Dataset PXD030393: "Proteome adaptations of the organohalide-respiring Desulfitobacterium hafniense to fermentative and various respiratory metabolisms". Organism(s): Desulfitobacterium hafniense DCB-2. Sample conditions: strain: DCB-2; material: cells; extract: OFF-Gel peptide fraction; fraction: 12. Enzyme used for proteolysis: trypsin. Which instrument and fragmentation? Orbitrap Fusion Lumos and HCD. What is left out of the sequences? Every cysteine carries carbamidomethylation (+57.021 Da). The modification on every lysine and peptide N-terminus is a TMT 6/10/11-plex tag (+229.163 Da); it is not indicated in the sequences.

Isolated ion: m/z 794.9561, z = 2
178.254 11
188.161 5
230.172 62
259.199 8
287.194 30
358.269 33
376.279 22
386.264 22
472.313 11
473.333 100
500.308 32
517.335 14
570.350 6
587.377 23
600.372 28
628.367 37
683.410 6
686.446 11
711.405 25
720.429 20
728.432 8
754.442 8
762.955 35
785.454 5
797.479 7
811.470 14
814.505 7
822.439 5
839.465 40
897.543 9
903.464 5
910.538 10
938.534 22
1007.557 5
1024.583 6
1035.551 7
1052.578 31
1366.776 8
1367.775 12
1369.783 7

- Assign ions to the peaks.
  y2 473.333; cleaved tag 230.172; b6-64 839.465; b4 628.367; prec-64^2 762.955; a2 358.269; b3 500.308; b8-64 1052.578; b1 287.194; a4 600.372; b5-64 711.405; y3 587.377; b2 386.264; b7-64 938.534; y1 376.279; a3 472.313; y4 686.446; y6-64 897.543; a1 259.199; y5-17 797.479; y5 814.505; y3-17 570.350; b6 903.464

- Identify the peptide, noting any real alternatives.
  GVNQM[+15.9949]QVNPK
Posterior probability: 0.99